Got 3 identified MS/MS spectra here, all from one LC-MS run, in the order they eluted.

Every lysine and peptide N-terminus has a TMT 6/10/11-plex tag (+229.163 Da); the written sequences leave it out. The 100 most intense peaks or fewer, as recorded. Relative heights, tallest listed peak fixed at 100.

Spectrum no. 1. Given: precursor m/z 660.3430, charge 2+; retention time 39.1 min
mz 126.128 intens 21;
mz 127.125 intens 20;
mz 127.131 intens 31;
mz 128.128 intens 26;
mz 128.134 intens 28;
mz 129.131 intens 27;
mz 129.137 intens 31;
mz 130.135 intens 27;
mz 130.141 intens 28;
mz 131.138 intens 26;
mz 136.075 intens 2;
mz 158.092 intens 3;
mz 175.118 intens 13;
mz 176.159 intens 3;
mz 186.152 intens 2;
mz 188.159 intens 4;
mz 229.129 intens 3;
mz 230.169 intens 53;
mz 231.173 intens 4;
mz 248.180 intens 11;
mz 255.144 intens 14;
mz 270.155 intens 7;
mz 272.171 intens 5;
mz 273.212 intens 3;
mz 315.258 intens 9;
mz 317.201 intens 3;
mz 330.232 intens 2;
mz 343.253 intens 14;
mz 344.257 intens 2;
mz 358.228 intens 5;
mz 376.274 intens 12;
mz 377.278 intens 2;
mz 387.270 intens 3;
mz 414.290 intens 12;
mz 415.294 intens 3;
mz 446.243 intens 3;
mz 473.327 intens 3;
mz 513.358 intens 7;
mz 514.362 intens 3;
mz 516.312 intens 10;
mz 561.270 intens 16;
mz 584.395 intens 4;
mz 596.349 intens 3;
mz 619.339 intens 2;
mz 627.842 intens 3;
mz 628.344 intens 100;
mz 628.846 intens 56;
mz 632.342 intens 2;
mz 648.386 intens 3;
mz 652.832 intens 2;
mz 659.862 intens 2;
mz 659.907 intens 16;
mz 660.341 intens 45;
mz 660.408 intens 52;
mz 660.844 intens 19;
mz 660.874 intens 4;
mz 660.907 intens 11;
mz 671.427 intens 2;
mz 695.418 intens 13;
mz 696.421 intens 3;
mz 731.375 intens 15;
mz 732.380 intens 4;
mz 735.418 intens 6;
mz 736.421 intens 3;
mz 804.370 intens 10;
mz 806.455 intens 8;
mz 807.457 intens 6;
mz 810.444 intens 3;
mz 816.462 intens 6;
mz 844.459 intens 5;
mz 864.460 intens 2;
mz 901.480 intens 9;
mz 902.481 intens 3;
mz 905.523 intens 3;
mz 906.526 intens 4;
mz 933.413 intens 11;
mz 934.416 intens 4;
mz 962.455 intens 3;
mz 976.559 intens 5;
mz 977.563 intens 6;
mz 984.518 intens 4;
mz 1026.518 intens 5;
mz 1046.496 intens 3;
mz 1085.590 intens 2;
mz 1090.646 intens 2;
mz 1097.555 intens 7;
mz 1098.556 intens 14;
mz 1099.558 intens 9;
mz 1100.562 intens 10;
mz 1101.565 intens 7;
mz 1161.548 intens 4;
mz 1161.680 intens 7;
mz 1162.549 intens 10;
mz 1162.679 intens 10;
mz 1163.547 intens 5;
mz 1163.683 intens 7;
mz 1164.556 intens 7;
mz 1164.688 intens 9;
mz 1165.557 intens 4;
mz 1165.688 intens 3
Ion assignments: [(126.128, "tag reporter"), (127.125, "tag reporter"), (127.131, "tag reporter"), (128.128, "tag reporter"), (128.134, "tag reporter"), (129.131, "tag reporter"), (129.137, "tag reporter"), (130.135, "tag reporter"), (130.141, "tag reporter"), (131.138, "tag reporter"), (158.092, "y1-NH3"), (175.118, "y1"), (230.169, "cleaved tag"), (231.173, "cleaved tag isotope"), (255.144, "y2-NH3"), (272.171, "y2"), (317.201, "b1"), (446.243, "b2"), (561.270, "b3"), (596.349, "y6-CH4SO"), (628.344, "precursor-CH4SO 2+"), (628.846, "precursor-CH4SO 2+ isotope"), (660.341, "precursor 2+"), (660.844, "precursor 2+ isotope"), (695.418, "y7-CH4SO"), (696.421, "y7-CH4SO isotope"), (731.375, "b5"), (732.380, "b5 isotope"), (810.444, "y8-CH4SO"), (816.462, "a6"), (844.459, "b6"), (901.480, "b7"), (902.481, "b7 isotope"), (984.518, "b8-CH4SO")]
Assignment: SEDVAIGM[Oxidation]PR
Match probability: 0.99

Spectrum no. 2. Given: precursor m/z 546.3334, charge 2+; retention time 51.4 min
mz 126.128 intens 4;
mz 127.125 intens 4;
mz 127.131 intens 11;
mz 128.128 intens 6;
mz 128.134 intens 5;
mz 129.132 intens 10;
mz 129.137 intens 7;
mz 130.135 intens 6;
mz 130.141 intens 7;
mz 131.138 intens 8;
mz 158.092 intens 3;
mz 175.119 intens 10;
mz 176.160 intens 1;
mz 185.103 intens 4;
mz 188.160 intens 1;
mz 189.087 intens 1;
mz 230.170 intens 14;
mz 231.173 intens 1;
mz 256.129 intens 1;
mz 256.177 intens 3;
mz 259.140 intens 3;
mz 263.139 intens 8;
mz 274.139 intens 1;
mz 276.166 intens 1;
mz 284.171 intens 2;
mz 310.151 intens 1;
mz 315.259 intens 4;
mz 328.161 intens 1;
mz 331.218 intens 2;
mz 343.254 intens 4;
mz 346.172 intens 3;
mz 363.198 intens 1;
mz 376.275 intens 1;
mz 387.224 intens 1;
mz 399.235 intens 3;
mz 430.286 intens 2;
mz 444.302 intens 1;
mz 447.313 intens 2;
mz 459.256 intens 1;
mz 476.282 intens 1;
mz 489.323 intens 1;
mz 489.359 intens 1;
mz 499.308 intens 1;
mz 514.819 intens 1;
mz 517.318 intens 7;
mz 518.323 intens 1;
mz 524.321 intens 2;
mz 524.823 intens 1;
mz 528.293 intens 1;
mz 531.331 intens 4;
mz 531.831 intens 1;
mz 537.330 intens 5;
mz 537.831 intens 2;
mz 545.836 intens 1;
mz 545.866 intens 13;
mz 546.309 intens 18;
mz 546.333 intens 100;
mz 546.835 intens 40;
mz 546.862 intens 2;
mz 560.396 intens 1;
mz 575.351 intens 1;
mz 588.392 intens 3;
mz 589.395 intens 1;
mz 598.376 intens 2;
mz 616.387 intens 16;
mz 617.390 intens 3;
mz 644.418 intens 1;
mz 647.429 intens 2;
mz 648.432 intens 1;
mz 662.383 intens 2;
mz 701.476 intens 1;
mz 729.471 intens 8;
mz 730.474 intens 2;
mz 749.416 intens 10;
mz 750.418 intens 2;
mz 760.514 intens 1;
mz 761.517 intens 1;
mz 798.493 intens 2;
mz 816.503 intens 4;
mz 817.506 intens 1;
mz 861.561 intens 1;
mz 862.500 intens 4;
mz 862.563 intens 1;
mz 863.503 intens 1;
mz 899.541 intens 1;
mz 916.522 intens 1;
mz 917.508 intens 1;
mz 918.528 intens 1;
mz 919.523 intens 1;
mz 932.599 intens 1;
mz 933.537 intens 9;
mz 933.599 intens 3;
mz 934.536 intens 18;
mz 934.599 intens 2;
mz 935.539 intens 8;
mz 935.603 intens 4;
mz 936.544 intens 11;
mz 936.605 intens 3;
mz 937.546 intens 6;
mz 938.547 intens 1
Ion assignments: [(126.128, "tag reporter"), (127.125, "tag reporter"), (127.131, "tag reporter"), (128.128, "tag reporter"), (128.134, "tag reporter"), (129.132, "tag reporter"), (129.137, "tag reporter"), (130.135, "tag reporter"), (130.141, "tag reporter"), (131.138, "tag reporter"), (158.092, "y1-NH3"), (175.119, "y1"), (189.087, "internal ST"), (230.170, "cleaved tag"), (231.173, "cleaved tag isotope"), (256.129, "internal SSV-H2O"), (259.140, "y2-NH3"), (274.139, "internal SSV"), (276.166, "y2"), (315.259, "a1"), (343.254, "b1"), (346.172, "y3-NH3"), (363.198, "y3"), (387.224, "internal SSVI"), (430.286, "b2"), (459.256, "y4-NH3"), (476.282, "y4"), (489.323, "a3"), (499.308, "b3-H2O"), (517.318, "b3"), (518.323, "b3 isotope"), (537.330, "precursor-H2O 2+"), (537.831, "precursor-H2O 2+ isotope"), (546.333, "precursor 2+"), (546.835, "precursor 2+ isotope"), (575.351, "y5"), (588.392, "a4"), (589.395, "a4 isotope"), (598.376, "b4-H2O"), (616.387, "b4"), (617.390, "b4 isotope"), (662.383, "y6"), (701.476, "a5"), (729.471, "b5"), (730.474, "b5 isotope"), (749.416, "y7"), (750.418, "y7 isotope"), (798.493, "b6-H2O"), (816.503, "b6"), (817.506, "b6 isotope"), (899.541, "b7-H2O")]
Assignment: LSSVISTR
Match probability: 0.99

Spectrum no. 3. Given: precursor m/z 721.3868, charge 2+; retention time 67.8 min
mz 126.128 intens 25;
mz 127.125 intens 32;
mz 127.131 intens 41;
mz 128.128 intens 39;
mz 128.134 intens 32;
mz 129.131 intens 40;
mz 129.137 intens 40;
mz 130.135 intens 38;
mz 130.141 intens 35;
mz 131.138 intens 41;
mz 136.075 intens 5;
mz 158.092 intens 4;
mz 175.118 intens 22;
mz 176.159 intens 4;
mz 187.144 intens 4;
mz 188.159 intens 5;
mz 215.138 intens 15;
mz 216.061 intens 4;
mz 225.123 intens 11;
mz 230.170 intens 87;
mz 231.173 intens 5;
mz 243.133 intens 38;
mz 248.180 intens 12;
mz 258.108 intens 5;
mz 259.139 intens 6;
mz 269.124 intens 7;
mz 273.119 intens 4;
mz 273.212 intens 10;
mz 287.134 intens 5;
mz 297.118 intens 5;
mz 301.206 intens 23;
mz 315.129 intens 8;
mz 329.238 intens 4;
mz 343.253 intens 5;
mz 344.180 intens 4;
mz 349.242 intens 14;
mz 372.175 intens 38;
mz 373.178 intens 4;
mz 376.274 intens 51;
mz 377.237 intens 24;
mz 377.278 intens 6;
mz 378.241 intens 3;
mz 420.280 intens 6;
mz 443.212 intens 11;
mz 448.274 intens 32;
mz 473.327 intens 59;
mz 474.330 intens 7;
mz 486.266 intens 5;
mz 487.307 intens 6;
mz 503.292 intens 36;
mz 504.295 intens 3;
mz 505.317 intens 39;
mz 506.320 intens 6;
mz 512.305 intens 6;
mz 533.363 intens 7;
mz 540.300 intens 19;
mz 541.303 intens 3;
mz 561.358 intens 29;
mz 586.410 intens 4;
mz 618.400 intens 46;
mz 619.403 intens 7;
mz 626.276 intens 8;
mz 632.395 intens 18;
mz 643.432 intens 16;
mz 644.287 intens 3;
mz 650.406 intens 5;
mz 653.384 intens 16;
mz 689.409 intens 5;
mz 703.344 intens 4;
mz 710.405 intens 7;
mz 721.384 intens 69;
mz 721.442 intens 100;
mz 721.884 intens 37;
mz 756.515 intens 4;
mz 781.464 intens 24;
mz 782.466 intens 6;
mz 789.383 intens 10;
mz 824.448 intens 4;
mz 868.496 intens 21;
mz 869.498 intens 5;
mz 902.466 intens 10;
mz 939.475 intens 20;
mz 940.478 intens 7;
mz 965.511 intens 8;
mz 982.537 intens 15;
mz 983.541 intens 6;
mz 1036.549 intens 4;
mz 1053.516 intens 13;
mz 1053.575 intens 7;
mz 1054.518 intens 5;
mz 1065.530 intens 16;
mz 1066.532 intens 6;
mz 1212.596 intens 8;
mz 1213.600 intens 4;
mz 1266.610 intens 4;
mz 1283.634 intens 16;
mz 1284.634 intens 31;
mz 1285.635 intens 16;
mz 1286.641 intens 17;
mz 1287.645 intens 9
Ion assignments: [(126.128, "tag reporter"), (127.125, "tag reporter"), (127.131, "tag reporter"), (128.128, "tag reporter"), (128.134, "tag reporter"), (129.131, "tag reporter"), (129.137, "tag reporter"), (130.135, "tag reporter"), (130.141, "tag reporter"), (131.138, "tag reporter"), (136.075, "Y immonium"), (158.092, "y1-NH3"), (175.118, "y1"), (230.170, "cleaved tag"), (231.173, "cleaved tag isotope"), (259.139, "y2-NH3"), (349.242, "a1"), (377.237, "b1"), (378.241, "b1 isotope"), (486.266, "y4-NH3"), (503.292, "y4"), (504.295, "y4 isotope"), (512.305, "a2"), (540.300, "b2"), (541.303, "b2 isotope"), (653.384, "b3"), (710.405, "b4"), (721.384, "precursor 2+"), (721.884, "precursor 2+ isotope"), (789.383, "y7"), (824.448, "b5"), (902.466, "y8"), (939.475, "b6"), (940.478, "b6 isotope"), (1053.516, "b7"), (1054.518, "b7 isotope"), (1065.530, "y9"), (1066.532, "y9 isotope")]
Assignment: FYLGNDNLTR
Match probability: 0.99

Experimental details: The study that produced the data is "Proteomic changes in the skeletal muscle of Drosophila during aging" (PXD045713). The biological material was derived from Drosophila melanogaster. Experimental condition: run type: fraction series; strain: w1118; material: thorax (skeletal muscle), male; mixed conditions: age 1 week and 8 weeks; fraction: 5. Peptides were generated by digestion with trypsin. Which instrument and fragmentation? Orbitrap Fusion and HCD.